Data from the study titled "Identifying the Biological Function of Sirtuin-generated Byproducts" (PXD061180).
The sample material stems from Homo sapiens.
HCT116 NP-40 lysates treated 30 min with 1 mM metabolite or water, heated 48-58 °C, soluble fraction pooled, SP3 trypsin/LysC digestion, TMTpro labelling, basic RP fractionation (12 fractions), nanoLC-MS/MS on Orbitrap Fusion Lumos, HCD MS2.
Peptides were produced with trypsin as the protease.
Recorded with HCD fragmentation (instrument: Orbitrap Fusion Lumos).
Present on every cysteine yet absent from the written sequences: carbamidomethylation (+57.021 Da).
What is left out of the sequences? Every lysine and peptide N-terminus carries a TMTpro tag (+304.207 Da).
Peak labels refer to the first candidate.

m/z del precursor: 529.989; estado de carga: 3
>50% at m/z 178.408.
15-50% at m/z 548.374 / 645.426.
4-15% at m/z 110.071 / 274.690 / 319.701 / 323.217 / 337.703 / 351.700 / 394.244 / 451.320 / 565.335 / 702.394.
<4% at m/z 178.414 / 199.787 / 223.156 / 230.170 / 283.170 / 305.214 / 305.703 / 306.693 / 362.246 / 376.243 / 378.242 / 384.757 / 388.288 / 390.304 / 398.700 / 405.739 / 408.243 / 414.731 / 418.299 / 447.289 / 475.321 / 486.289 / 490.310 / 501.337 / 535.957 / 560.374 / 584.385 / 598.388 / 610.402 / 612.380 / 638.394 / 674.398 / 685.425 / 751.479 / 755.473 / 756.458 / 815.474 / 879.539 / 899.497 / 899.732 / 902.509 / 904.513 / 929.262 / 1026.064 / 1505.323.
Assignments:
y3 645.426
y2 548.374
b3^2 351.700
y3^2 323.217
y1 451.320
b2 565.335
imm H 110.071
b3 702.394
y2^2 274.690
b3-CH4SO 638.394
b2-CH4SO 501.337
y4-NH3 756.458
b1 418.299
b4^2 408.243
cleaved tag 305.214
b4-CH4SO 751.479
b4 815.474
b5-CH4SO 879.539
y4-H2O 755.473
a3 674.398
a1 390.304
Shortlist:
1) LM[+15.9949]HIQPPK (99%)
PTMs: oxidation on M2; Formula: C60[13C]14H124N14[15N]4O17S; Bonds covered: 7 of 7; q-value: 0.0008; Species: Homo sapiens; Order not shown by the fragments: none